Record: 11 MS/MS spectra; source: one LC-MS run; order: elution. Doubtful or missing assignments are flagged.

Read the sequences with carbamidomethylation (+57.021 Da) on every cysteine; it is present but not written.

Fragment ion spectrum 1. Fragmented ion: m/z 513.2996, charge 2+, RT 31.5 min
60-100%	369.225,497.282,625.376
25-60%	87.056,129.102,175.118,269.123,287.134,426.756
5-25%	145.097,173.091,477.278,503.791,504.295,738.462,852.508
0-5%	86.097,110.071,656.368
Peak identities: none made
Candidate: not identified
Neutral mass: 1024.585 Da

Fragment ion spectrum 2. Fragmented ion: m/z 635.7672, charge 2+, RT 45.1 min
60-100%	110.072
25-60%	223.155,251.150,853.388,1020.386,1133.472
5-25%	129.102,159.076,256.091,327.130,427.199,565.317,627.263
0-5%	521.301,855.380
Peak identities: none made
Candidate: unassigned
Neutral mass: 1269.520 Da

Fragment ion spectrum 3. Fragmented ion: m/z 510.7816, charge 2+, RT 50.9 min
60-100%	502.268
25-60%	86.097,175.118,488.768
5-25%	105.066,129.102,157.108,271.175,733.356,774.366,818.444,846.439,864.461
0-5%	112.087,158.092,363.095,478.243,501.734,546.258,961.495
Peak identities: 175.118 is y1; 864.461 is y8; 478.243 is b4; 733.356 is b7; 846.439 is b8; 157.108 is y1-H2O; 158.092 is y1-NH3; 271.175 is y2-NH3; 818.444 is a8; 502.268 is p-NH3^2; 86.097 is Imm-L/I; 112.087 is Imm-R-NH3
Candidate: RGYTPASIR
Assignment confidence: 0.85
Monoisotopic mass: 1019.5512 Da
Share of listed intensity explained: 73%
Neutral mass: 1019.549 Da
Order taken from the database: G2-T4, P5-S7

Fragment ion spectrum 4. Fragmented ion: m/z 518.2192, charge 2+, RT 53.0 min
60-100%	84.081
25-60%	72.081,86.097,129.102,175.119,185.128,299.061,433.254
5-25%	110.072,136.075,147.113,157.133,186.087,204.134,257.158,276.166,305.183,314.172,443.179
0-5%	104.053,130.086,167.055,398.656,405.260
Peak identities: none made
Candidate: unknown
Neutral mass: 1034.424 Da

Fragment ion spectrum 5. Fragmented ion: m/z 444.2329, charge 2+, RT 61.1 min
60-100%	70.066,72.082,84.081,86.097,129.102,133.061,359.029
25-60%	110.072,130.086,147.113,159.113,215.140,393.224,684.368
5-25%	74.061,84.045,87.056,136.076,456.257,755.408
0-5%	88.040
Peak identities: 133.061 is y1; 456.257 is b4; 684.368 is b6; 755.408 is b7; 86.097 is Imm-L/I; 87.056 is Imm-N; 88.040 is Imm-D
Candidate: RALDIDAN
Assignment confidence: 0.70
Neutral mass: 886.451 Da

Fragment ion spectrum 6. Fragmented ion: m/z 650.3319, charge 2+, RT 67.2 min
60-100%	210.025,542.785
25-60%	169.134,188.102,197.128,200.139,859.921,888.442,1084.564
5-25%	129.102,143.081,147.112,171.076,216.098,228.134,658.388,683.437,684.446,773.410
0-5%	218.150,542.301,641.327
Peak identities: 147.112 is y1; 218.150 is y2; 200.139 is b2; 129.102 is y1-H2O; 641.327 is p-H2O^2
Candidate: KAFDQTYEVAK
Assignment confidence: 0.70
Neutral mass: 1298.649 Da

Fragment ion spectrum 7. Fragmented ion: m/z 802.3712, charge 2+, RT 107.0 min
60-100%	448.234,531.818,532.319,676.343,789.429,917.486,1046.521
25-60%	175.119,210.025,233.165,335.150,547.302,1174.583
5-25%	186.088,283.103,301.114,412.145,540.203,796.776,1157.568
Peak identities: 175.119 is y1; 335.150 is y2; 448.234 is y3; 547.302 is y4; 676.343 is y5; 789.429 is y6; 917.486 is y7; 1046.521 is y8; 1174.583 is y9; 1157.568 is y9-NH3; 412.145 is b4-H2O; 540.203 is b5-H2O; 186.088 is internal GQ; 301.114 is internal DGQ
Candidate: EDGQQEQIEVLCR
Assignment confidence: 0.99
Monoisotopic mass: 1602.7308 Da
Share of listed intensity explained: 73%
Neutral mass: 1602.728 Da
Order taken from the database: E1-Q4

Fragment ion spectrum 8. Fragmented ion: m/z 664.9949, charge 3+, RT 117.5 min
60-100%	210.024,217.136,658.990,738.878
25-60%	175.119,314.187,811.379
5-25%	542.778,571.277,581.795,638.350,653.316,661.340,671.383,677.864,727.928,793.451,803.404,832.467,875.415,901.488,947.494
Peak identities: 175.119 is y1; 314.187 is y5^2; 581.795 is y10^2; 638.350 is y11^2; 738.878 is y13^2; 803.404 is y14^2; 658.990 is p-H2O^3
Candidate: QGTTESNIVSSFDQRPAR
Assignment confidence: 0.90
Monoisotopic mass: 1991.9661 Da
Share of listed intensity explained: 41%
Neutral mass: 1991.963 Da
Order taken from the database: Q1-T4, S6-N7, V9-D13, Q14-A17

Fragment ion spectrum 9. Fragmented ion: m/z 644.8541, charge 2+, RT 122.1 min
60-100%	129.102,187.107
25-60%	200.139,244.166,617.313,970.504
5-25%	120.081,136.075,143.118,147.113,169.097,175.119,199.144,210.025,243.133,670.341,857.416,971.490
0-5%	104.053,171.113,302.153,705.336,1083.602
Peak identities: none made
Candidate: no confident match
Neutral mass: 1287.694 Da

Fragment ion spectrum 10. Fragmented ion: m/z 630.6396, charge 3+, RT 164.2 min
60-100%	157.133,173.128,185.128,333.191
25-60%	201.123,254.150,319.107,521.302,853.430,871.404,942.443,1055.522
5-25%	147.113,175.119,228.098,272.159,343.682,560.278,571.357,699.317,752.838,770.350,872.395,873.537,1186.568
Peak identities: none made
Candidate: no reliable match
Neutral mass: 1888.897 Da

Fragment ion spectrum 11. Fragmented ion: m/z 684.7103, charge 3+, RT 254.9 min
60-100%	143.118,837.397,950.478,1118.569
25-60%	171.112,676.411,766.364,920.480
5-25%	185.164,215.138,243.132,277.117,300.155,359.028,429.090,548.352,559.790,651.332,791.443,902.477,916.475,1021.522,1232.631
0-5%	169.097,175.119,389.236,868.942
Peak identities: none made
Candidate: unassigned
Neutral mass: 2051.109 Da

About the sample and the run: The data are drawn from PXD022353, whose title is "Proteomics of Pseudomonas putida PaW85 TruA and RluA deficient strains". Sample from Pseudomonas putida KT2440. Cells grown in M9 glucose + casamino acids to mid-log (OD580 ~1.0); whole-cell proteome trypsin digested; label-free LC-MS/MS on Agilent 1200 nanoLC with LTQ Orbitrap XL; MaxQuant/Perseus quantification. Conditions of this sample: strain: PaW85 (KT2440 isogenic); material: whole cells; genotype: rluA deletion; medium: M9 glucose + casamino acids; time: mid-log phase. The sample was digested using trypsin. Instrument used: LTQ Orbitrap XL.